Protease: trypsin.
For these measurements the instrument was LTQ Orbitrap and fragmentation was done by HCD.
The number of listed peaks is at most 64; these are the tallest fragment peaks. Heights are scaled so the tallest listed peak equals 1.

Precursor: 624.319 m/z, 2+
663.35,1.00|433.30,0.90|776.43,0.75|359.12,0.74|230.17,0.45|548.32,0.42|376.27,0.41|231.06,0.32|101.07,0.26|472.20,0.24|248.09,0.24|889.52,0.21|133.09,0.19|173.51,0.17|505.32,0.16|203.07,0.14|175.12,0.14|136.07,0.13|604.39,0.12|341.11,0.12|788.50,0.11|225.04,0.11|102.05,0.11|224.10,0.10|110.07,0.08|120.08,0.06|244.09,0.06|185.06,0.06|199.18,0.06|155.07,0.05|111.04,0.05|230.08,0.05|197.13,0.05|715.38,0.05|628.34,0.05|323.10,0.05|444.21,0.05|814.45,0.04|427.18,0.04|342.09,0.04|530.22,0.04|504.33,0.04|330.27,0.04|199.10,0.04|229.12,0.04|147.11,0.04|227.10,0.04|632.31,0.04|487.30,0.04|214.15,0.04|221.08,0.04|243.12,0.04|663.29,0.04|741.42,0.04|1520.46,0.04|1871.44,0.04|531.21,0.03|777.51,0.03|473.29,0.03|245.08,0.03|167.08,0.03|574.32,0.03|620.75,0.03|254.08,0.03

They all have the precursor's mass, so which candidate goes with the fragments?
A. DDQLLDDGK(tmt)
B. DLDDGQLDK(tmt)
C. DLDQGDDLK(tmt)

The answer is A. Compare the matched b and y ions: 9 for A, 3 for B and 5 for C.

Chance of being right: 0.99
Interpreted peaks:
101.07: immonium Q
203.07: a2
229.12: internal LD
230.17: tag ion
231.06: b2
244.09: internal DQ
341.11: b3-H2O
342.09: b3-NH3
359.12: b3
376.27: y1
433.30: y2
444.21: a4
472.20: b4
548.32: y3
663.35: y4
776.43: y5
889.52: y6